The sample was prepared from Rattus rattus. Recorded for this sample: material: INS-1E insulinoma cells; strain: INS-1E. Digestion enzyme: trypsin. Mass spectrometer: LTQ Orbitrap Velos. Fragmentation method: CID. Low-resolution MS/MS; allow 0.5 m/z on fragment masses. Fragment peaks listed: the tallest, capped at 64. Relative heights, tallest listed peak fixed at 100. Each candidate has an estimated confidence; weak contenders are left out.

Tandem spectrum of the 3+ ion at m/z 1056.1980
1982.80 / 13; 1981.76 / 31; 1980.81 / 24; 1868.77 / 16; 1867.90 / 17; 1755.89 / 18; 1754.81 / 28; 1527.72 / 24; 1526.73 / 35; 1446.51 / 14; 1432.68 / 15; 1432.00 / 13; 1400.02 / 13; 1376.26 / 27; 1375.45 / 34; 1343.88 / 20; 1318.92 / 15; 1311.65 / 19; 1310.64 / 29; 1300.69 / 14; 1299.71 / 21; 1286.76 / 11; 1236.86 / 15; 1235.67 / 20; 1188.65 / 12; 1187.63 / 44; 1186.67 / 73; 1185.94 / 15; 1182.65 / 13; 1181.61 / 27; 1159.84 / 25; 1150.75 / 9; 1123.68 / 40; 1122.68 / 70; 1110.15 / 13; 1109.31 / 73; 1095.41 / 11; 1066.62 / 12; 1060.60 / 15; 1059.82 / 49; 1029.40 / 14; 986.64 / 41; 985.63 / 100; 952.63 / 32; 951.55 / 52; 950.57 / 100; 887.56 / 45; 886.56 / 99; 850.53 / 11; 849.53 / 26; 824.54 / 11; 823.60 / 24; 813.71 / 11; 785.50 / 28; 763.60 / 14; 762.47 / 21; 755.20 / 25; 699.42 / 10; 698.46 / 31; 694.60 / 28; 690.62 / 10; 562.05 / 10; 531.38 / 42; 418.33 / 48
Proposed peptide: [+304.2054]-ILYEENDESEVEIIHVTSPM[+15.9949]LETR (99%)
Molecular formula: C130[13C]7H220N33[15N]O49S | Precursor mass error: +0.9 ppm | Explained intensity: 54% | Backbone bonds with an ion: 16 of 23 | Precursor neutral mass: 3165.572 Da | Order not shown by the fragments: E5-N6, S9-E10, V11-E12, P19-E22, T23-R24
Interpreted peaks: 950.57 -> y8, 1109.31 -> b16^2+, 1186.67 -> y10, 951.55 -> y8 13C, 1059.82 -> b15^2+, 418.33 -> b1, 1187.63 -> y10 13C, 531.38 -> b2, 1526.73 -> b10, 1375.45 -> y23^2+, 1310.64 -> b8, 1754.81 -> b12, 694.60 -> b3, 1181.61 -> b7, 849.53 -> y7, 1159.84 -> b17^2+, 823.60 -> b4, 1527.72 -> b10 13C, 762.47 -> y6, 1299.71 -> y11, 1311.65 -> b8 13C, 1755.89 -> b12 13C, 1867.90 -> b13, 1868.77 -> b13 13C, 1318.92 -> y22^2+, 1300.69 -> y11 13C, 1446.51 -> b22^2+, 1182.65 -> b7 13C, 1066.62 -> b6, 850.53 -> y7 13C, 824.54 -> b4 13C, 1150.75 -> b17-18^2+